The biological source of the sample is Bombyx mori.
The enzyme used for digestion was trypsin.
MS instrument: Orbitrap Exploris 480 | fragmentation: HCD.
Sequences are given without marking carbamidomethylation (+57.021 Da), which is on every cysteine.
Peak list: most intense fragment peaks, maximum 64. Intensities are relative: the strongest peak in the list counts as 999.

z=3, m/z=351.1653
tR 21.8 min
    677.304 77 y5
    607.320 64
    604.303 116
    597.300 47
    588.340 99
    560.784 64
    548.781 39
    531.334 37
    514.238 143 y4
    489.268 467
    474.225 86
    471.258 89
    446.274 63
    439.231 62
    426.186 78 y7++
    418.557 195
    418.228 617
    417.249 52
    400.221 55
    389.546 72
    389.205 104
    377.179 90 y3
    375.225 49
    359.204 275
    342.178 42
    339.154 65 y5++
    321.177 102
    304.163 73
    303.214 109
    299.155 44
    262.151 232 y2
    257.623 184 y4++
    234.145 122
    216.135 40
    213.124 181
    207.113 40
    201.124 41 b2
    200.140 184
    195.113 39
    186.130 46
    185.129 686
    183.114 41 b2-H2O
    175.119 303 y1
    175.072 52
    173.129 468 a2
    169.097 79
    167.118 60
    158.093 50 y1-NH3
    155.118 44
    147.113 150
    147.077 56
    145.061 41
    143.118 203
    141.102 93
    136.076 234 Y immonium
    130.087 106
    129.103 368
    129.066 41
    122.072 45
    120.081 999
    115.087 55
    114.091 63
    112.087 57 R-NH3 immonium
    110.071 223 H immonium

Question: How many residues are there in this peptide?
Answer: The peptide has 9 residues.

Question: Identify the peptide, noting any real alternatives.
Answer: {"SLSSYHDSR": "secure, 99%"}

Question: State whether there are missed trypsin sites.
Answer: No missed cleavages.

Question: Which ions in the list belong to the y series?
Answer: y1, y2, y3, y4, y5 and y7.

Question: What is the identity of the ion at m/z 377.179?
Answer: Peak m/z 377.179 -> y3: the last 3 residues (DSR), charge 1+.